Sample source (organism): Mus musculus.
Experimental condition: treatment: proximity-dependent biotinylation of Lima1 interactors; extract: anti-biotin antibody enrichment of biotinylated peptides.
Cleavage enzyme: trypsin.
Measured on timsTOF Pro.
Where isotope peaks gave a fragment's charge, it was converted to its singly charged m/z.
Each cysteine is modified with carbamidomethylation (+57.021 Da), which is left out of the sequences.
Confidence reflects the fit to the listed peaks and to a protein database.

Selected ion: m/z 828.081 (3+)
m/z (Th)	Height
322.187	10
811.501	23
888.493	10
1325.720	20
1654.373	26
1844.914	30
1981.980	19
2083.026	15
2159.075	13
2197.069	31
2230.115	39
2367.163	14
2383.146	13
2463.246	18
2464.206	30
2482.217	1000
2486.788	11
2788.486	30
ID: VWNTHADFADECPKPELLAIR
Confidence: 0.90
Chemical formula: C111H168N30O33S; Monoisotopic mass: 2481.2111 Da; Backbone bonds with an ion: 7 of 20; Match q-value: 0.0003; From protein: Ran-specific GTPase-activating protein (Ranbp1, P34022); Protein positions: 121-141; Species: Mus musculus; Measured neutral mass: 2481.221 Da; Order not fixed by the main ion series: A6-D10, E11-K14, P15-R21
Peak annotations: 811.501 y7; 1325.720 y11; 1844.914 y16; 1981.980 y17; 2083.026 y18; 2197.069 y19; 2383.146 y20; 2482.217 precursor